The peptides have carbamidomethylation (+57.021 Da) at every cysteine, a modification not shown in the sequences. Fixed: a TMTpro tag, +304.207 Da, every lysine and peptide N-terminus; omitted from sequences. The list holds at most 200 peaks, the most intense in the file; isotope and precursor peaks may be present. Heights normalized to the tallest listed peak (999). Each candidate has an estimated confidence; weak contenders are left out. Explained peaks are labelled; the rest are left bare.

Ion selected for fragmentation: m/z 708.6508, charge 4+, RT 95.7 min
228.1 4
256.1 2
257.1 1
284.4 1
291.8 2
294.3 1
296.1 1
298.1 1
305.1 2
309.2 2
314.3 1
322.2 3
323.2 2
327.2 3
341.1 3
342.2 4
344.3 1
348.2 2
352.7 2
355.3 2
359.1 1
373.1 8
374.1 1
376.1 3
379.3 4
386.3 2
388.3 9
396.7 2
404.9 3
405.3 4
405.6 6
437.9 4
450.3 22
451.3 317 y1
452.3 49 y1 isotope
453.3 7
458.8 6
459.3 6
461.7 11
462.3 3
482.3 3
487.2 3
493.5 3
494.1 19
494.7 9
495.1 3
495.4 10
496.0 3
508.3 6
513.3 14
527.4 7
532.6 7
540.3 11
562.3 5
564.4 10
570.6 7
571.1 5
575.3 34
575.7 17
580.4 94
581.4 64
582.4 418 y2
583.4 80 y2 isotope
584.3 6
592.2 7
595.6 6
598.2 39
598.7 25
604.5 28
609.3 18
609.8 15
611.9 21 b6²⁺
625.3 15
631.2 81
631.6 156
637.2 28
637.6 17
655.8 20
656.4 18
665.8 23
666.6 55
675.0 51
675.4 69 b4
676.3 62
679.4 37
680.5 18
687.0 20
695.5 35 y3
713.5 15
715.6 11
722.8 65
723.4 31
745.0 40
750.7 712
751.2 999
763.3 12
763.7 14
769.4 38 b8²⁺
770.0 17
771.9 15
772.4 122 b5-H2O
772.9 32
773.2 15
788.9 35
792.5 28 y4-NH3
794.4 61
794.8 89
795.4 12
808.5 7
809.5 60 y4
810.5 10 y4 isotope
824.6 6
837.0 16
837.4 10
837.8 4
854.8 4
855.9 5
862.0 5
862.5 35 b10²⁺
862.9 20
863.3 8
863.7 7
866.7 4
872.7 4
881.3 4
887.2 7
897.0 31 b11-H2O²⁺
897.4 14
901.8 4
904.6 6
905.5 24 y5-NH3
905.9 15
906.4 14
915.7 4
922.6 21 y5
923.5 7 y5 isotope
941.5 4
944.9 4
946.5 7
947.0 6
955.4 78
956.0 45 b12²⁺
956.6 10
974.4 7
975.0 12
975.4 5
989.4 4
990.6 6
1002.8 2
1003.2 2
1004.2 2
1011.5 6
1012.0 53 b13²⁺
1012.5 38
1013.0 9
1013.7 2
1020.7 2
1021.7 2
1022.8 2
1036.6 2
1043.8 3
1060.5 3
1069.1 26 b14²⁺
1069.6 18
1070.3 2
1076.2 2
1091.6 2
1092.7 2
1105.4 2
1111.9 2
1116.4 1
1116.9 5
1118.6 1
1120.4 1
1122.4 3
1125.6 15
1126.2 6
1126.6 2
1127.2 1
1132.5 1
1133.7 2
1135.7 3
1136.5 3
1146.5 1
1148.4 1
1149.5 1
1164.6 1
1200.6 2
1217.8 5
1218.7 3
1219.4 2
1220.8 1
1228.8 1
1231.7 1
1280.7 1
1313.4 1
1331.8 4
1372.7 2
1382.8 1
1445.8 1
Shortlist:
1. ALEGDKEWGESVLNLMK, very high, 99%
Calculated monoisotopic mass: 2830.5721 Da | Share of listed intensity explained: 28% | Bonds covered: 9 of 16 | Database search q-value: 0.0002 | From protein: Elongation factor Tu (tuf, A0A291QDM5) | Protein's organism: Streptomyces formicae | Neutral mass: 2830.574 Da

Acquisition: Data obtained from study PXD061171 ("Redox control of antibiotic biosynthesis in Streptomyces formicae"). organism=Streptomyces formicae. The sample: material: whole-cell biomass; medium: SFM agar; time: 5 days growth. Protease used: trypsin. Mass spectrometer Orbitrap Eclipse, fragmentation CID. The fragment scans are low resolution (about ±0.5 m/z).